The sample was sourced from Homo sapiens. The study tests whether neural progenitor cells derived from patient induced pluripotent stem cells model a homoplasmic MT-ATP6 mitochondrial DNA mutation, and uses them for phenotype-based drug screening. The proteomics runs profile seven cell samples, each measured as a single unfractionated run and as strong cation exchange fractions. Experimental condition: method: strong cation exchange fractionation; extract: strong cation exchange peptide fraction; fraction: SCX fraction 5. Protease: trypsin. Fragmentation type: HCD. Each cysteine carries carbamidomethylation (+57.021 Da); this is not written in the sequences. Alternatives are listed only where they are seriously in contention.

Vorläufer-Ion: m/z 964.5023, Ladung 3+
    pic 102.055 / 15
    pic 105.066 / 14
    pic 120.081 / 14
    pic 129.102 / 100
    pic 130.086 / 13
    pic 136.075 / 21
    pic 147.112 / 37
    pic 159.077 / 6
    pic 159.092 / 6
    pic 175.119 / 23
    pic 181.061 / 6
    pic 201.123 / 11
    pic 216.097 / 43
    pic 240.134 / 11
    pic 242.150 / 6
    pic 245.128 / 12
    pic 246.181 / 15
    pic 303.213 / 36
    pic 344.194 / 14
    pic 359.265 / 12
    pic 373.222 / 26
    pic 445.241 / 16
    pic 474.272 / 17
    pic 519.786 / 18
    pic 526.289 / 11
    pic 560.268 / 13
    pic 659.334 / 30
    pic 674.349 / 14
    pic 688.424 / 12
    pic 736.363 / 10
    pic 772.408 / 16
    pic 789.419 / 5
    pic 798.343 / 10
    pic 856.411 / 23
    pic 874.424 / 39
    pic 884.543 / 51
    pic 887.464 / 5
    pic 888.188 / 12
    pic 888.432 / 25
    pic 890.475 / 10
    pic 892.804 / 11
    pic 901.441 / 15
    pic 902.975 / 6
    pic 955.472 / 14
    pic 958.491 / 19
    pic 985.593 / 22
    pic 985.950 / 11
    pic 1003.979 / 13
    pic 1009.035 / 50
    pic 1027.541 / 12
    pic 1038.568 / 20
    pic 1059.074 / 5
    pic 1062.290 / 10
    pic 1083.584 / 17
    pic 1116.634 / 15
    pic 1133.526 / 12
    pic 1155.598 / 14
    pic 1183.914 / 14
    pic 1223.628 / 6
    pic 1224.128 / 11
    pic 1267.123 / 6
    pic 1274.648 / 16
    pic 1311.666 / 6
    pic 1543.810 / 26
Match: SQKTDNTVPFKTPSNEMTPVTIDLVK as its M+1 isotope (0.90)
Mods: none
Elemental formula: C126H208N32O43S
Monoisotopic mass: 2889.4794 Da
Explained intensity: 61%
Protein match: PAX3- and PAX7-binding protein 1 (PAXBP1, Q9Y5B6)
Residues: 367-392
Residues whose order the peaks leave open: S1-Q2, N6-V8, P9-T12, P13-E16, P19-V20, T21-D23
Annotated peaks: {"imm. E": 102.055, "imm. F": 120.081, "y1-H2O+": 129.102, "y1-NH3+": 130.086, "y1+": 147.112, "int TV": 201.123, "b2+": 216.097, "int PF": 245.128, "y2+": 246.181, "b3+": 344.194, "y3+": 359.265, "int PFK": 373.222, "b4+": 445.241, "int PFKT": 474.272, "int PVTID": 526.289, "b5+": 560.268, "b12++": 674.349, "y6+": 688.424, "y14++": 772.408, "b8-H2O+": 856.411, "b8+": 874.424, "y8+": 884.543, "precursor-NH3+++": 958.491, "y9+": 985.593, "b18++": 1003.979, "y18++": 1009.035, "y10+": 1116.634, "y22++": 1223.628, "y22++ M+1": 1224.128, "y14+": 1543.810}